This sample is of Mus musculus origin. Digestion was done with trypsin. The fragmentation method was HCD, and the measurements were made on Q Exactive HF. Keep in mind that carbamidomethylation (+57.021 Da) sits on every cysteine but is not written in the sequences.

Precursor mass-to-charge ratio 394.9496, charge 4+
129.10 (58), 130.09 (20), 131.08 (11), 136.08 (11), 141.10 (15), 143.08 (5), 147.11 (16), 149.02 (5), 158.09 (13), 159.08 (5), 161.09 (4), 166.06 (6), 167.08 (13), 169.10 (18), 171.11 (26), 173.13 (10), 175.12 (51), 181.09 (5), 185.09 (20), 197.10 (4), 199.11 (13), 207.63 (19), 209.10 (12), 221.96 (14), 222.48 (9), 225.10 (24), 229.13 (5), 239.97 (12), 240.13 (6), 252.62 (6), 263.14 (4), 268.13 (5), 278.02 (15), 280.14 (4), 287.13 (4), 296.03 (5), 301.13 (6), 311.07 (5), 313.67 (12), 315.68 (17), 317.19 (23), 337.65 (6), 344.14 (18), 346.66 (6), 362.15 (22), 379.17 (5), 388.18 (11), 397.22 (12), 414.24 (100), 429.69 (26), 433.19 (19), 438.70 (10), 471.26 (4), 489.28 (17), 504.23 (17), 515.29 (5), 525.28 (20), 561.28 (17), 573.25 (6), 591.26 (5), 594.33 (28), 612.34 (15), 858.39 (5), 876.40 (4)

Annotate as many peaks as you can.
414.24 (y(4)), 175.12 (y(1)), 594.33 (y(6)-H2O), 171.11 (internal PT-CO), 225.10 (b(2)), 317.19 (y(3)), 362.15 (b(3)), 433.19 (b(4)), 207.63 (y(4)^2), 169.10 (internal AP), 344.14 (b(3)-H2O), 504.23 (b(5)), 612.34 (y(6)), 141.10 (internal AP-CO), 158.09 (y(1)-NH3), 199.11 (internal PT), 209.10 (internal HA), 397.22 (y(4)-NH3), 388.18 (b(8)-H2O^2), 131.08 (internal AS-CO), 438.70 (b(9)-H2O^2), 240.13 (internal PAA), 346.66 (b(7)^2), 252.62 (b(5)^2), 337.65 (b(7)-H2O^2), 573.25 (b(6)-H2O), 143.08 (internal AA), 159.08 (internal AS), 181.09 (internal PT-H2O), 515.29 (y(5)), 229.13 (y(2)-NH3), 591.26 (b(6)), 280.14 (internal HAA), 287.13 (b(6)-H2O^2), 876.40 (b(9)-H2O), 197.10 (a(2))

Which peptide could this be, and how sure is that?
SHHAASTTTAPTPAAR (confidence 99%)